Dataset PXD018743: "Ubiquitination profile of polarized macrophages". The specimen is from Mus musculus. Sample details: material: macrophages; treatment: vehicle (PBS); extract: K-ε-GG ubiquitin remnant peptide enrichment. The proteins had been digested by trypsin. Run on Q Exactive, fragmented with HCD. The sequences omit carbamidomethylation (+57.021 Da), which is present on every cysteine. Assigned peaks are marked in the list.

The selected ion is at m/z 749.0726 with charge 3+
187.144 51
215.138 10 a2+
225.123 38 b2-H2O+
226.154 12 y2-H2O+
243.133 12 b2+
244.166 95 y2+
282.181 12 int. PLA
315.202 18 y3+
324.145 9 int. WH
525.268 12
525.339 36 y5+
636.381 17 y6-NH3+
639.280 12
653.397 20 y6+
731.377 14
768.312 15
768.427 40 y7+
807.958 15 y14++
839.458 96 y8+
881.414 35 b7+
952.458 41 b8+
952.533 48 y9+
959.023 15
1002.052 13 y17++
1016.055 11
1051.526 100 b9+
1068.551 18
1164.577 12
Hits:
- (ac)-SLSDWHLAVK(gg)LADQPLAPK | 99%
PTMs: acetylation on the N-terminus and a diglycine remnant of ubiquitin on K10
Elemental formula: C102H161N27O30
Monoisotopic mass: 2244.1903 Da
Precursor mass error: +2.5 ppm
Explained intensity: 81%
Bond coverage: 12 of 18
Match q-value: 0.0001
Source protein: Ubiquitin-like protein 7 (Ubl7, Q91W67)
Organism: Mus musculus
Precursor neutral mass: 2244.196 Da